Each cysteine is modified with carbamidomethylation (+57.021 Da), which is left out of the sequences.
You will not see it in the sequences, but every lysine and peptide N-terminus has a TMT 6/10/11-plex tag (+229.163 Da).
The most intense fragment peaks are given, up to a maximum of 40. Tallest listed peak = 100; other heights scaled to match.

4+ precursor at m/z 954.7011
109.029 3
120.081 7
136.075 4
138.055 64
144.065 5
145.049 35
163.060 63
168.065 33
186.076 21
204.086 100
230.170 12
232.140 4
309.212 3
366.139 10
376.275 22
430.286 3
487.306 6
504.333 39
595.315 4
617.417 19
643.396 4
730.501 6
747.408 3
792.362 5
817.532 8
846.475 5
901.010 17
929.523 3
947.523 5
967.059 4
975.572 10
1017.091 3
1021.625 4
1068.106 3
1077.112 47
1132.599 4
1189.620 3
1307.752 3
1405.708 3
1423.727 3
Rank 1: SIN[Glycan:HexNAc2Hex9]VTGQGFSLIQK isolated at M+1
Confidence in the match: 90%
PTMs: an N-glycan of composition HexNAc2Hex9 on N3
Chemical formula: C152[13C]8H266N22[15N]2O80
Intensity explained: 71%
Backbone bonds with an ion: 8 of 13
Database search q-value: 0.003
Residues whose order the peaks leave open: S1-I2, N3-V4, T5-Q7, G8-F9
Labelled peaks: 376.28 -> y1, 504.33 -> y2, 617.42 -> y3, 309.21 -> y3²⁺, 730.50 -> y4, 817.53 -> y5, 1021.63 -> y7, 1307.75 -> y10, 430.29 -> b2, 643.40 -> b4, 929.52 -> b7, 487.31 -> y2-NH3, 138.06 -> HexNAc fragment oxonium, 144.07 -> HexNAc fragment oxonium, 168.07 -> HexNAc-2H2O oxonium, 186.08 -> HexNAc-H2O oxonium, 204.09 -> HexNAc oxonium, 366.14 -> HexHexNAc oxonium, 975.57 -> Y0²⁺, 1077.11 -> Y1²⁺, 120.08 -> imm(F), 230.17 -> cleaved tag

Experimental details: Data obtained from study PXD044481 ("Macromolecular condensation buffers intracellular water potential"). The biological source of the sample is Mus musculus. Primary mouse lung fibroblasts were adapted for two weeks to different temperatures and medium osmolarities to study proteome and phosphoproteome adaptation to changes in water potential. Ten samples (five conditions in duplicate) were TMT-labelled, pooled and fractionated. Sample conditions: material: primary lung fibroblasts; tmt channels: control, hypoosmotic, hyperosmotic, low temperature, high temperature (duplicates) mixed in one run. Enzyme: trypsin. Fragmentation was carried out by HCD, with Q Exactive as the instrument.